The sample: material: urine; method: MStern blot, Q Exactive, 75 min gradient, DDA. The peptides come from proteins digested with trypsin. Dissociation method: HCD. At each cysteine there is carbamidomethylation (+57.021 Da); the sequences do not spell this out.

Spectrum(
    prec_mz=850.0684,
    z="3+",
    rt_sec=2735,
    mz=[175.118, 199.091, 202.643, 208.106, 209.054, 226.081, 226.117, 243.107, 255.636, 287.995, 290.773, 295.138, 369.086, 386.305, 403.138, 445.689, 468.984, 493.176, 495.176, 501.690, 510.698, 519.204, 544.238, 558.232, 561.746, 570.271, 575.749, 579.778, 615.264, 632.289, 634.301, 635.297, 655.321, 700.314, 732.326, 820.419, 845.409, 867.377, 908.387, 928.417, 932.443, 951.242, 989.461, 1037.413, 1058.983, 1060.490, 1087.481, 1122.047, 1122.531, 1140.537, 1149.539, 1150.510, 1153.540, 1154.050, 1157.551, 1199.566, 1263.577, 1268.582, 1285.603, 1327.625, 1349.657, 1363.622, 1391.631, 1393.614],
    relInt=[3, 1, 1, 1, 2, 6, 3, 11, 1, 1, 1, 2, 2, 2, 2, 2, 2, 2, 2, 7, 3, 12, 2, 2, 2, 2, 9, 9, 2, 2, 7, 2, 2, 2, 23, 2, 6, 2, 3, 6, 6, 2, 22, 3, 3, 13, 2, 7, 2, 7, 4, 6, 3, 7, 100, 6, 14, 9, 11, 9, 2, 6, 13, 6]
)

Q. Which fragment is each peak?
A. 175.12 y1 +R | 732.33 y6 | 845.41 y7 +L | 932.44 y8 +S | 989.46 y9 +G | 1060.49 y10 +A | 1157.55 y11 +P | 1285.60 y12 +Q | 1153.54 y20 2+ | 243.11 b2 +NQ | 403.14 b3 +C | 445.69 b7 2+ | 1037.41 b8 +M[+15.9949] | 519.20 b8 2+ | 575.75 b9 2+ +L | 1263.58 b10 +L | 632.29 b10 2+ | 1391.63 b11 +Q | 1268.58 y12-NH3 | 634.30 y12-H2O 2+ | 226.08 b2-NH3 | 510.70 b8-NH3 2+ | 1327.63 b11-CH4SO | 226.12 QP internal | 1154.05 y20 2+ 13C

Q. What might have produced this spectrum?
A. NQCETRTM[+15.9949]LLQPAGSLGSYSYR
Estimated probability: 0.99